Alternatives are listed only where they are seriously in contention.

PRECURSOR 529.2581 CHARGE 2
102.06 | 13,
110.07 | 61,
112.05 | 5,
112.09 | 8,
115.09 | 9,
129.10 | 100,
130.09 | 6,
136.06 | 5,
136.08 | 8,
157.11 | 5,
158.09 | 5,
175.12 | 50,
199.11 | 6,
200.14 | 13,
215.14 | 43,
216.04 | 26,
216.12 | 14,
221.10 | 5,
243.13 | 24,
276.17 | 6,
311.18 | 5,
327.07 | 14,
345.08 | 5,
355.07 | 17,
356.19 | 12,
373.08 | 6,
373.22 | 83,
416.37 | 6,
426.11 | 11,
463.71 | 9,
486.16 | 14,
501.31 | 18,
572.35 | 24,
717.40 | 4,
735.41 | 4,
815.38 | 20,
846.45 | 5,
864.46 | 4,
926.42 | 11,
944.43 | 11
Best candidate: IEY(ph)AKPTR
Posterior probability: 99%
Calculated mass: 1056.5005 Da | Bond coverage: 7 of 7 | From protein: Heterogeneous nuclear ribonucleoprotein L (Hnrnpl, Q8R081) | Position in protein: 262-269 | Species: Mus musculus | Stretches of unproven order: none
Peak identities: y3 at 373.22, y1 at 175.12, a2 at 215.14, immonium Y(ph) at 216.04, y5 at 572.35, b2 at 243.13, y6 at 815.38, y4 at 501.31, int(EY(ph)-H2O) at 355.07, b3 at 486.16, int(AK) at 200.14, immonium E at 102.06, y3-NH3 at 356.19, y7 at 944.43, y7-H2O at 926.42, y7-H2O(2+) at 463.71, immonium Y at 136.08, immonium R-NH3 at 112.09, int(EY(ph)) at 373.08, y2 at 276.17, int(PT) at 199.11, y1-NH3 at 158.09, y1-H2O at 157.11, int(EY(ph)-CO) at 345.08

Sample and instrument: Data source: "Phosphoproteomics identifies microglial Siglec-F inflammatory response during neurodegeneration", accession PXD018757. The material is from Mus musculus. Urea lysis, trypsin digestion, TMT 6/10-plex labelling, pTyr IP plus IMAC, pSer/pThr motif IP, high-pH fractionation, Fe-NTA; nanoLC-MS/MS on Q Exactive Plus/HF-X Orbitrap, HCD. Experimental condition: method: TMT labelled, phosphopeptide enrichment, LC-MS/MS; extract: phosphotyrosine enrichment. The proteins had been digested by trypsin. The data were collected using HCD fragmentation.